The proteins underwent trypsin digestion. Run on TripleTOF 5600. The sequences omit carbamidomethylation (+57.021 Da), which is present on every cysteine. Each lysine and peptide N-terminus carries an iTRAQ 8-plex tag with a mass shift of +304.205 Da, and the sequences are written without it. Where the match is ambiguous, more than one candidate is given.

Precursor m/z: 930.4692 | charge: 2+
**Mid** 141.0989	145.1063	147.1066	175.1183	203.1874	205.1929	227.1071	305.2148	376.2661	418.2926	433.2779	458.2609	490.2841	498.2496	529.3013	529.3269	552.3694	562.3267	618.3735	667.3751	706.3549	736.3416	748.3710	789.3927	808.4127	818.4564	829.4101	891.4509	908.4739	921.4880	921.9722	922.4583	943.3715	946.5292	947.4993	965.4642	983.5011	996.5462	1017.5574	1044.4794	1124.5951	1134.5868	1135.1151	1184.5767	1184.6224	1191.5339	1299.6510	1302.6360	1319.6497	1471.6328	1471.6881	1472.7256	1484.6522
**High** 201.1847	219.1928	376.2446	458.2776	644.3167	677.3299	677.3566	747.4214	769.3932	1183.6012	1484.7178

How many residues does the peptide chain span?
It has 15 residues.

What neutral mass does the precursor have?
By the relation M = (m/z − 1.00728) × 2, M is 1858.924 Da.

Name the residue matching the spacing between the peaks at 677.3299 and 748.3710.
They sit 71.0411 apart, and that matches alanine (A) (residue mass 71.0371).

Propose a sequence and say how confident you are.
1) AGEDAETLGLTGHER (99%)

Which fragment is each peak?
376.2446 b1, 677.3299 b4, 1484.7178 y14, 1183.6012 y11, 769.3932 y7, 175.1183 y1, 921.9722 precursor-NH3++, 748.3710 b5, 433.2779 b2, 498.2496 y4
Apparently also in the isolation window: LAEEAQANSTPGGSESQNADAPVSR (3+, m/z 930.78): 618.3735 b3, 747.4214 b4, 818.4564 b5, 829.4101 y8